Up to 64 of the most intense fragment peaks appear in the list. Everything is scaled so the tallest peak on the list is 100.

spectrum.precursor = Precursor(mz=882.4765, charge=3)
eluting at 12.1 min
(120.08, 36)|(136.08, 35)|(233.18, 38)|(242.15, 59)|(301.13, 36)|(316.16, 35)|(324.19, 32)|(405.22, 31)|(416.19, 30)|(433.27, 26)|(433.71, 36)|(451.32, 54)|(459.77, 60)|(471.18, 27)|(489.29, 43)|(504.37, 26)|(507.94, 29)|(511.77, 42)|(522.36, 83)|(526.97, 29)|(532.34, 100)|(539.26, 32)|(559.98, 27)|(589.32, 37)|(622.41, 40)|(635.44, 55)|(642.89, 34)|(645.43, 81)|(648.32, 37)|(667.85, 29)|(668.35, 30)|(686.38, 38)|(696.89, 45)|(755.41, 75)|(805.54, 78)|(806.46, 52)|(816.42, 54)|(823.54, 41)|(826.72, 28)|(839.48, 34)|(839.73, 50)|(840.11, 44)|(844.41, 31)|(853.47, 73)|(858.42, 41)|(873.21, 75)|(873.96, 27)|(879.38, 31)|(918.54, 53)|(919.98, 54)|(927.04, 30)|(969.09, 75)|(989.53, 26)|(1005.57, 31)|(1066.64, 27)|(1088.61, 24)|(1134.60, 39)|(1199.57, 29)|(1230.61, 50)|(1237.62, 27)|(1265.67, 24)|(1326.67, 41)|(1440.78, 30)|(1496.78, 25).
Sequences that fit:
1. (tmtpro)-QVIC(cam)LSGDDSSTC(cam)IGILAK(tmtpro) | firm, 99%
Molecular formula: C100[13C]14H195N25[15N]4O37S2
Mass error: +0.6 ppm
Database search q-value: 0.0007
From protein: Enhancer of mRNA-decapping protein 4 (EDC4, Q6P2E9)
Position in protein: 78-96
Species: Homo sapiens
Residues the ladder does not order: C4-L5, G7-I14, G15-I16
Identified fragments:
451.32  y1
522.36  y2
635.44  y3
805.54  y5
433.27  b1
532.34  b2
645.43  b3
918.54  b5
1005.57  b6

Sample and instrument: organism=Homo sapiens. Conditions of this sample: run type: fraction series; material: spinal cord tissue; extract: high-pH reversed-phase peptide fraction; fraction: 06. The digesting enzyme was trypsin. Spectra were recorded on Orbitrap Astral using HCD fragmentation.